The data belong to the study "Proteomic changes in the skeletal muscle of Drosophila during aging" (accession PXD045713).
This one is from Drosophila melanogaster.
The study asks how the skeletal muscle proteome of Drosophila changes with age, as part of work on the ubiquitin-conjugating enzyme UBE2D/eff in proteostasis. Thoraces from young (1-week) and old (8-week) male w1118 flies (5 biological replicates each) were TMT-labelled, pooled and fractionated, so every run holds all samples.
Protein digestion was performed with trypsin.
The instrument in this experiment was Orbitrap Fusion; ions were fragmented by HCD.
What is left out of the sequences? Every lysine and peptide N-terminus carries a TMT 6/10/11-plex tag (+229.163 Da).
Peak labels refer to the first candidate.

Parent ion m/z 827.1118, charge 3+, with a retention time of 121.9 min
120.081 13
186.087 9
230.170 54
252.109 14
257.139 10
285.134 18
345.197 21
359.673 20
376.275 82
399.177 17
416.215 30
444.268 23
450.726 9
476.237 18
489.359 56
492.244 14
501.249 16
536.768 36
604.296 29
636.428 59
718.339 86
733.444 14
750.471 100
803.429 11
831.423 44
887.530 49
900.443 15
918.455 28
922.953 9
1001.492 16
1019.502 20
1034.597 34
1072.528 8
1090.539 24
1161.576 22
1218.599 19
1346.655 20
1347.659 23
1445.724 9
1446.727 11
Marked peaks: 376.275 (y1) | 489.359 (y2) | 636.428 (y3) | 750.471 (y4) | 887.530 (y5) | 444.268 (y5^2) | 1034.597 (y6) | 345.197 (b1) | 476.237 (b2) | 604.296 (b3) | 718.339 (b4) | 831.423 (b5) | 918.455 (b6) | 1019.502 (b7) | 1090.539 (b8) | 1161.576 (b9) | 1218.599 (b10) | 1346.655 (b11) | 1445.724 (b12) | 733.444 (y4-17) | 900.443 (b6-18) | 1001.492 (b7-18) | 1072.528 (b8-18) | 803.429 (a5) | 186.087 (int(GQ)) | 252.109 (int(HN)) | 257.139 (int(FH-28)) | 285.134 (int(FH)) | 399.177 (int(FHN)) | 416.215 (int(NLST)) | 120.081 (imm. F) | 230.170 (tag ion) | 1347.659 (b11 isotope) | 1446.727 (b12 isotope)
Plausible peptides:
  DMQNLSTAAGQVFHNFLK, 0.99
Formula: C105[13C]8H177N27[15N]2O31S
Precursor mass error: +1.6 ppm
From protein: Vacuolar protein sorting-associated protein 53 homolog (Vps53, Q9VQY8)
Neutral mass: 2478.314 Da
Order not fixed by the main ion series: none